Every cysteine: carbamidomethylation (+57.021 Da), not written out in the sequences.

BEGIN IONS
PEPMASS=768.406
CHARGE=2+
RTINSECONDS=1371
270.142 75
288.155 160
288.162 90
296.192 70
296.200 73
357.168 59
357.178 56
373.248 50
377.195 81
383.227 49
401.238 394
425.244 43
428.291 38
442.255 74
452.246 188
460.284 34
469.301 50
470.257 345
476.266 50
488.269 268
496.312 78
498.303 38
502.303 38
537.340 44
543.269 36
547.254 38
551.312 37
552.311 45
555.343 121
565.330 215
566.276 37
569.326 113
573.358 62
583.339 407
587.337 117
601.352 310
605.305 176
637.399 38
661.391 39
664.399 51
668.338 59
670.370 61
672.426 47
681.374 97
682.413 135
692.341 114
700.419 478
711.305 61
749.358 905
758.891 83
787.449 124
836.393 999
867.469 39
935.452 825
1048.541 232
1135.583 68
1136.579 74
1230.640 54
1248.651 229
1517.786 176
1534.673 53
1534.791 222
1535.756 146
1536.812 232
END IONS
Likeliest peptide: SSLLSLVSGSEVMAR
Estimated confidence: 0.99
Modifications: none | Intensity explained: 69% | Species: Akkermansia muciniphila | Measured neutral mass: 1534.797 Da
What each peak is:
ion	m/z
y8	836.393
y7	749.358
y9	935.452
b7	700.419
b6-H2O	583.339
b4	401.238
b5-H2O	470.257
b6	601.352
b5	488.269
y10	1048.541
y12	1248.651
y5	605.305
b3	288.155
b7-H2O	682.413
b8	787.449
y6	692.341
y13^2	681.374
y3	377.195
b3-H2O	270.142
y11 iso1	1136.579
y11	1135.583
a6	573.358
y12-H2O	1230.640
y4	476.266
b4-H2O	383.227
a7	672.426

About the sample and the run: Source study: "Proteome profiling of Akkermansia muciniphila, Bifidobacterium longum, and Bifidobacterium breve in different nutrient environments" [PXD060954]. The sample derives from Akkermansia muciniphila ATCC BAA-835. Recorded for this sample: strain: ATCC BAA-835; treatment: monoculture; medium: BHI base medium; material: cell pellet; time: 24 h. The sample was digested using trypsin. The peptides were measured on timsTOF Pro.